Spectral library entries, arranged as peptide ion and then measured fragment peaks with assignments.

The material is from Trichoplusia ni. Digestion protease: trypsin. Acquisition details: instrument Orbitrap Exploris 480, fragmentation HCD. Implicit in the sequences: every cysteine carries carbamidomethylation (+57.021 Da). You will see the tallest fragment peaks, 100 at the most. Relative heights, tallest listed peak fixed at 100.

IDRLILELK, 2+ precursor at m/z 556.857
120.081	7
120.840	1
129.102	37 (y1-H2O)
130.086	29 (y1-NH3)
131.118	7
133.043	2
133.378	1
136.076	2
147.113	55 (y1)
157.134	2
169.060	1
197.128	1
199.180	1 (internal LI-CO)
201.123	3 (a2)
215.139	3 (internal LE-CO)
220.720	1
227.175	2 (internal LI)
229.117	2 (b2)
230.112	1
242.186	4 (y2-H2O)
243.134	4 (internal LE)
246.126	2
260.197	36 (y2)
267.078	1
274.121	3
292.200	2
294.181	2
306.196	2 (b5(2+))
368.195	2 (b3-NH3)
371.229	6 (y3-H2O)
376.218	4
379.136	2
385.219	6 (b3)
389.240	3 (y3)
410.732	2
413.262	2
417.199	1
427.262	3 (b7(2+))
442.799	7 (y7(2+))
466.762	1
481.275	3 (b4-NH3)
498.304	3 (b4)
502.323	2 (y4)
523.275	1
535.354	2
547.848	2 (parent-H2O(2+))
554.013	1
583.392	3 (a5)
584.793	1
594.361	2 (b5-NH3)
596.353	1
610.403	2
611.387	16 (b5)
615.408	3 (y5)
625.405	4
687.057	2
696.477	7 (a6)
724.471	22 (b6)
737.421	1
738.486	2
740.430	4
825.518	22 (a7)
831.400	1
838.468	4
853.514	100 (b7)
865.329	1
871.530	2
872.438	2
884.573	1
938.602	13 (a8)
966.598	20 (b8)
982.596	2 (y8-NH3)
983.621	2
984.615	2
999.623	2 (y8)
1046.521	1
Assignment confidence: 0.99

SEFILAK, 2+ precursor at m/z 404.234
120.081	55 (imm(F))
126.055	24
127.086	4
129.102	32 (y1-H2O)
130.087	15 (y1-NH3)
136.076	23
144.065	7
147.113	26 (y1)
153.066	7
154.050	29
155.081	10
171.076	27
175.119	27
182.891	5
189.087	100 (a2)
197.129	8
212.637	5
217.082	46 (b2)
218.150	47 (y2)
225.122	4
233.128	7
233.164	25 (internal FI-CO)
234.145	6
244.997	5
253.166	4
261.160	33 (internal FI)
265.986	4
280.177	4
282.170	5
303.691	8
321.192	8
326.201	6
327.851	4
331.234	44 (y3)
347.854	6
351.224	26
357.006	4
364.151	7 (b3)
374.244	17 (internal FIL)
395.662	4
432.756	21
444.317	17 (y4)
448.934	5
456.755	6
481.282	25
486.962	4
489.956	23
490.289	12
490.625	7
498.269	5
499.776	5
507.305	8
523.641	6
526.292	5
526.342	6
554.378	5
591.385	42 (y5)
608.351	8
651.395	12
684.419	11
701.436	6
702.424	5 (y6-H2O)
Assignment confidence: 0.95

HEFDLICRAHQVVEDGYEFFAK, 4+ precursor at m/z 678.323
120.081	51 (imm(F))
129.102	18 (y1-H2O)
130.086	11 (y1-NH3)
131.527	7
136.076	25 (imm(Y))
140.948	6
144.151	6
147.113	20 (y1)
200.140	8 (y2-H2O)
215.831	6
218.150	25 (y2)
221.164	6
239.114	11 (a2)
249.098	10 (b2-H2O)
267.109	34 (b2)
340.642	6
365.220	10 (y3)
396.167	6 (b3-H2O)
427.204	9 (b10(3+))
432.879	17
433.214	33
460.558	37
469.891	91 (b11(3+))
487.908	9
488.241	10
493.581	34
502.914	14 (b12(3+))
512.288	19 (y4)
526.604	8
529.203	11 (b4)
536.261	10 (b8(2+))
547.837	6
571.279	8
571.777	14 (b9(2+))
578.950	7 (b14(3+))
587.630	8
626.305	44
635.806	9
636.303	23 (b16(3+))
640.304	100 (b10(2+))
641.318	24
648.818	9
657.369	12
670.074	7
691.076	8
695.828	10 (b11-NH3(2+))
704.336	57 (b11(2+))
704.834	76 (b11(2+)+i)
734.342	8
753.869	22 (b12(2+))
803.407	8 (b13(2+))
827.072	7
861.415	25 (y7)
915.961	7
925.437	9 (b15(2+))
954.965	6
976.442	29 (y8)
1087.481	8 (y9-H2O)
1088.470	10 (y9-NH3)
1105.482	28 (y9)
1106.491	28 (y9+i)
1142.551	16 (b9)
1204.553	23 (y10)
1234.555	6
1794.227	9
2390.131	7
Assignment confidence: 0.99